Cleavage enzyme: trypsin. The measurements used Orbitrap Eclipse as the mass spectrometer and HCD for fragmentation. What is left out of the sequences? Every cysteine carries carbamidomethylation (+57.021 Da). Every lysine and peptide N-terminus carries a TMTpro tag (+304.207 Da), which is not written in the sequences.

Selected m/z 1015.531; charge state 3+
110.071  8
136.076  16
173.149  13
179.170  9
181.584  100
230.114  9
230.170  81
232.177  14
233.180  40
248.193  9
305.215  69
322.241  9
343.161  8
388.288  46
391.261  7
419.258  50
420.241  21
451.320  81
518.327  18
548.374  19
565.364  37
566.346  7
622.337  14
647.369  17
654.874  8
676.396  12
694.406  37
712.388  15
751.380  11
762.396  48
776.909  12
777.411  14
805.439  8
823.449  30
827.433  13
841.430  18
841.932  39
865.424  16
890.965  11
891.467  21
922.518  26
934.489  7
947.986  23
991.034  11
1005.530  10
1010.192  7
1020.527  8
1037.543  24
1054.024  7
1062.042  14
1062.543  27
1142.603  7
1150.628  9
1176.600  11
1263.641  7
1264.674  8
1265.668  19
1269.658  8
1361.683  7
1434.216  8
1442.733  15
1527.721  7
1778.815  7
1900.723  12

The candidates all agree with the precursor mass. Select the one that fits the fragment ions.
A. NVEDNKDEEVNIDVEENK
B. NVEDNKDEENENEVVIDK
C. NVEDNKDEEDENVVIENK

Choice A (NVEDNKDEEVNIDVEENK). Tally of matched b and y ions: 19 for A, 10 for B and 11 for C.

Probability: 99%
Explained peaks: 305.215 cleaved tag, 343.161 internal EVN, 391.261 a1, 419.258 b1, 451.320 y1, 518.327 b2, 565.364 y2, 647.369 b3, 654.874 b6++, 676.396 y3-H2O, 694.406 y3, 712.388 b7++, 762.396 b4, 776.909 b8++, 777.411 internal DNKD, 805.439 y4-H2O, 823.449 y4, 841.430 b9++, 890.965 b10++, 891.467 b10++ M+1, 922.518 y5, 947.986 b11++, 1020.527 y6-NH3, 1037.543 y6, 1062.042 b13++, 1062.543 b13++ M+1, 1150.628 y7, 1264.674 y8